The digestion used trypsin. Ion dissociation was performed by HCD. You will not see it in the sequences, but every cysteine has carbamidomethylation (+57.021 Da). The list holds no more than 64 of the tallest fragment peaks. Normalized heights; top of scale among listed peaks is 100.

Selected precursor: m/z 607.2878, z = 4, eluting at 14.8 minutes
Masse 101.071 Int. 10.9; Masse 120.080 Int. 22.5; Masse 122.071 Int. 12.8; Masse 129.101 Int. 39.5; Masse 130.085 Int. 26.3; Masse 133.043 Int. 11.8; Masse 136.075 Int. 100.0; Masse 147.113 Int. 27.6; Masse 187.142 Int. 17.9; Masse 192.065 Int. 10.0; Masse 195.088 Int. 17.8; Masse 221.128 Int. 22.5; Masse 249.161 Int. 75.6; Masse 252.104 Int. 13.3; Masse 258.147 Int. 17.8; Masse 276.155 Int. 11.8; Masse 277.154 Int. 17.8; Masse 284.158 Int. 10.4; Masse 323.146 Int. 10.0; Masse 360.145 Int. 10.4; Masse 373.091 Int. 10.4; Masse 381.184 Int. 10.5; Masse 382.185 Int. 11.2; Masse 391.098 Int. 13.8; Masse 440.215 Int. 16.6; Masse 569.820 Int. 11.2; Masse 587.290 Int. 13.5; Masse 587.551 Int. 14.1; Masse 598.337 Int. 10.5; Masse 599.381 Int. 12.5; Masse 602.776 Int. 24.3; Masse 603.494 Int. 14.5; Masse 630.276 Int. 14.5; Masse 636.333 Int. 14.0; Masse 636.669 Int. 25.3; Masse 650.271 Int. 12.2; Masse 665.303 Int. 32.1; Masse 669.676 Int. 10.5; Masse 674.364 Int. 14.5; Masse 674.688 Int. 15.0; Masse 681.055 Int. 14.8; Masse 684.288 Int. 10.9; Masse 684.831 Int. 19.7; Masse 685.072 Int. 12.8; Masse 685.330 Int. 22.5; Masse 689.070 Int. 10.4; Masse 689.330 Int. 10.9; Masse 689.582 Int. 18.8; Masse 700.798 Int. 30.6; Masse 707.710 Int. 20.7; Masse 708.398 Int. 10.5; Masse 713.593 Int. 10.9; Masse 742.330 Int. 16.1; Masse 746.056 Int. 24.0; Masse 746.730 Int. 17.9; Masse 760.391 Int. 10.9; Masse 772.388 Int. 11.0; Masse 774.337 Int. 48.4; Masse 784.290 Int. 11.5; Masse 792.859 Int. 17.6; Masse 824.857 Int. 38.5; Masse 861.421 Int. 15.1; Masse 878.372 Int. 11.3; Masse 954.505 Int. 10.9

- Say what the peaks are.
  147.113: y(1), 276.155: y(2), 650.271: y(10)^2, 700.798: y(11)^2, 774.337: y(12)^2, 824.857: y(13)^2, 195.088: b(2), 323.146: b(4), 665.303: b(7), 440.215: b(9)^2, 129.101: y(1)-H2O, 130.085: y(1)-NH3, 258.147: y(2)-H2O, 742.330: y(12)-CH4SO^2, 792.859: y(13)-CH4SO^2, 381.184: b(8)-NH3^2, 861.421: b(9)-H2O, 602.776: prec-H2O^4, 120.080: imm F

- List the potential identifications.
  1. GHGAINDLTFTEEVDM(+15.99)KEM(+15.99)EK - 90%

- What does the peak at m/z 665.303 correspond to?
  Identity of m/z 665.303: b(7) - the first 7 residues (GHGAIND), charge 1+.

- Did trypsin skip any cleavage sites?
  Cleavage was missed after K17, for a total of 1.

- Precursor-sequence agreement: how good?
  Calculation gives m/z 607.2767, hence an error of +18.3 ppm.